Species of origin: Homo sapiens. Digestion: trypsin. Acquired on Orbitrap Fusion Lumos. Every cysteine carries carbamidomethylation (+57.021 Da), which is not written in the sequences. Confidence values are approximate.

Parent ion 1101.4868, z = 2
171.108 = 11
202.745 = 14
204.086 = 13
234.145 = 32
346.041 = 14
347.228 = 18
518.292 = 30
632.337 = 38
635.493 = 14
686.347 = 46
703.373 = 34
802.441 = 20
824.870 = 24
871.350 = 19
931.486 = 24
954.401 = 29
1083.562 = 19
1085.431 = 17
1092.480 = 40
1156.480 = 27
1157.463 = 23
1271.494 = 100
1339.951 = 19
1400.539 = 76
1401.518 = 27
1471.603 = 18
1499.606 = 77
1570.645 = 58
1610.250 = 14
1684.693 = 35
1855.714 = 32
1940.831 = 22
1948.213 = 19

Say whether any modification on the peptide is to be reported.
Yes, the peptide has cyclisation to pyroglutamate on the N-terminus.

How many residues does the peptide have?
Number of residues: 20.

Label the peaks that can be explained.
234.145	y2
347.228	y3
518.292	y5
632.337	y6
703.373	y7
802.441	y8
931.486	y9
954.401	b8
1085.431	b9
1156.480	b10
1271.494	b11
1400.539	b12
1499.606	b13
1570.645	b14
1684.693	b15
871.350	b16^2+
686.347	y7-NH3
1471.603	a13
1092.480	prec-H2O^2+

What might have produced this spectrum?
(-17.03)-QAQQDRDEMADEVANGNLSK (prob. 0.99)